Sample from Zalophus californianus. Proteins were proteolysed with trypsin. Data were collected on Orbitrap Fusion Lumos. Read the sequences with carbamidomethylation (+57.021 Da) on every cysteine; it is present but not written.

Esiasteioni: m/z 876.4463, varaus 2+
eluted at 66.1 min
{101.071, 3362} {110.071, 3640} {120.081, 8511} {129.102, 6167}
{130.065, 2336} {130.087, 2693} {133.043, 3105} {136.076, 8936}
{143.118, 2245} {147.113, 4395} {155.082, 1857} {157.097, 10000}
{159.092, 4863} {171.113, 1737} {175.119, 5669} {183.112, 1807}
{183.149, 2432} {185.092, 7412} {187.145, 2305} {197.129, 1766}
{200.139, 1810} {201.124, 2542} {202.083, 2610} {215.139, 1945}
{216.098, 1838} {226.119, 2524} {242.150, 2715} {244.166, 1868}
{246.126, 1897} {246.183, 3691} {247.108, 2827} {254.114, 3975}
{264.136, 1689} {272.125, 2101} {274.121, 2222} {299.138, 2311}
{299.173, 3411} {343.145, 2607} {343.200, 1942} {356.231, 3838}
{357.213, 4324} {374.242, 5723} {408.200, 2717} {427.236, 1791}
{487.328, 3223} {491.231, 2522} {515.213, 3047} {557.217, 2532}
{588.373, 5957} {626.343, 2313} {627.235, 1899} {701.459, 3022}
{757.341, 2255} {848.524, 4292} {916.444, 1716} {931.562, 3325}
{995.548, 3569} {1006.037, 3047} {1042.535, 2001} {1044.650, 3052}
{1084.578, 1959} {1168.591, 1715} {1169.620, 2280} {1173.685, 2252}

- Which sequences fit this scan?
  1) SPSNEEIM[Oxidation]FLTIQVK [99%]

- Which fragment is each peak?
  101.071 [immonium Q], 120.081 [immonium F], 129.102 [y1-H2O], 130.087 [y1-NH3], 147.113 [y1], 157.097 [a2], 185.092 [b2], 246.183 [y2], 254.114 [b3-H2O], 272.125 [b3], 299.138 [internal-PSN], 343.200 [internal-TIQ], 356.231 [y3-H2O], 357.213 [y3-NH3], 374.242 [y3], 487.328 [y4], 515.213 [b5], 588.373 [y5], 627.235 [b6-NH3], 701.459 [y6], 757.341 [b7], 848.524 [y7], 931.562 [y8-CH4SO], 1044.650 [y9-CH4SO], 1173.685 [y10-CH4SO]

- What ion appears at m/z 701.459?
  For m/z 701.459, the assignment is y6: the last 6 residues (LTIQVK), charge 1+.